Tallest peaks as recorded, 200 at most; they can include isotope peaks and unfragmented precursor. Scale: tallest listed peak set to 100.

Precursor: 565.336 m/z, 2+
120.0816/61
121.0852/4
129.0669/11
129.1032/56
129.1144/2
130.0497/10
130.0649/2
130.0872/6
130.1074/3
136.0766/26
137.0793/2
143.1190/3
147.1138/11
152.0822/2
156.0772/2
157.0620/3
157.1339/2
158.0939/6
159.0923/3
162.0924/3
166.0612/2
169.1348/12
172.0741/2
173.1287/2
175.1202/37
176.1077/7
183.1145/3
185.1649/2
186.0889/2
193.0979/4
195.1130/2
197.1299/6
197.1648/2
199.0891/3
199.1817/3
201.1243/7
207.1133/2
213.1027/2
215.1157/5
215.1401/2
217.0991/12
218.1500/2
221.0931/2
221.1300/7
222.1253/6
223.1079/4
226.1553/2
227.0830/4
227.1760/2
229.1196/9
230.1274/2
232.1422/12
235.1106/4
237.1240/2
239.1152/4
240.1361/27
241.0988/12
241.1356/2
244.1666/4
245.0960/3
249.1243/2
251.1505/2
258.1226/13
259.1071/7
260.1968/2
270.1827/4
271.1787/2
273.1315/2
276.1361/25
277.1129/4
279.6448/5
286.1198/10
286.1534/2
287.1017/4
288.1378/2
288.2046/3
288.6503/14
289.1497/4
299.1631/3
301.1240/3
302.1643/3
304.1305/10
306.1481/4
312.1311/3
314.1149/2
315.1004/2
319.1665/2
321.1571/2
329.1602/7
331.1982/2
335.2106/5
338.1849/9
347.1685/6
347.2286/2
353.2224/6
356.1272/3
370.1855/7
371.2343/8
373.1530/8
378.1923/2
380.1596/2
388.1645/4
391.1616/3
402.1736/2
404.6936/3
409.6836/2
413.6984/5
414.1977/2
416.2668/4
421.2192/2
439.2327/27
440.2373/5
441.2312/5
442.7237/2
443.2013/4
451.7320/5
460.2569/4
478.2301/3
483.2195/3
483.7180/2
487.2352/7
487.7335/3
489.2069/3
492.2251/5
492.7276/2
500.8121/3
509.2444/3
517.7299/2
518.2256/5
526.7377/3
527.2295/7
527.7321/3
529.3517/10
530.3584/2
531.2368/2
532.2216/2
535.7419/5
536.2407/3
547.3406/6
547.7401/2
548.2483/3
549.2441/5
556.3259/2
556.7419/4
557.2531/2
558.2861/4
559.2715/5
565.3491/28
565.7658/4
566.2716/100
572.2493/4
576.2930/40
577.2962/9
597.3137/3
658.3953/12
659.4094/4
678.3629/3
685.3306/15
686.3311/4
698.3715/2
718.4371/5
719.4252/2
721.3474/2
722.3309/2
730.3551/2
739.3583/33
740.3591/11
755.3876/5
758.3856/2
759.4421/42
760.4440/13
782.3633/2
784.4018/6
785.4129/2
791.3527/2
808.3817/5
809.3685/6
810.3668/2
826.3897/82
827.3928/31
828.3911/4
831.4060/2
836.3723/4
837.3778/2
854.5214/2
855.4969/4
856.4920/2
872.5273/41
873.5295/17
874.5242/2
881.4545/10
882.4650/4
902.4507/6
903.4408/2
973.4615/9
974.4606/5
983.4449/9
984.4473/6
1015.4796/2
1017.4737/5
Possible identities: {"EKLTELQLR": "secure, 99%"}
Monoisotopic mass: 1128.6503 Da
Matched intensity: 17%
Bonds covered: 8 of 8
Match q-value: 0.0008
Organism: Bombyx mori
Neutral mass: 1128.657 Da
Identified fragments:
* 759.4421 = y6
* 872.5273 = y7
* 175.1202 = y1
* 240.1361 = b2-H2O
* 873.5295 = y7 M+1
* 760.4440 = y6 M+1
* 658.3953 = y5
* 529.3517 = y4
* 371.2343 = b3
* 158.0939 = y1-NH3
* 353.2224 = b3-H2O
* 416.2668 = y3
* 855.4969 = y7-NH3
* 500.8121 = y8(2+)
* 288.2046 = y2
* 556.3259 = parent-H2O(2+)
* 854.5214 = y7-H2O
* 530.3584 = y4 M+1
* 129.1144 = immonium R
* 271.1787 = y2-NH3
Further peaks fit a co-eluting peptide: IDATANDWPK, 2+, precursor 565.78. Ions: y1 147.1138, b2 229.1196, y2 244.1666, y6 730.3551, y7 831.4060, b9 984.4473, y9 1017.4737

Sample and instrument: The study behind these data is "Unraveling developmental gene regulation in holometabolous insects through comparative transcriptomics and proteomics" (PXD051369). The sample was prepared from Bombyx mori. Sample conditions: material: whole animal; time: egg, freshly laid (white); stage: egg. The proteins had been digested by trypsin. Mass spectrometer Orbitrap Exploris 480, fragmentation HCD.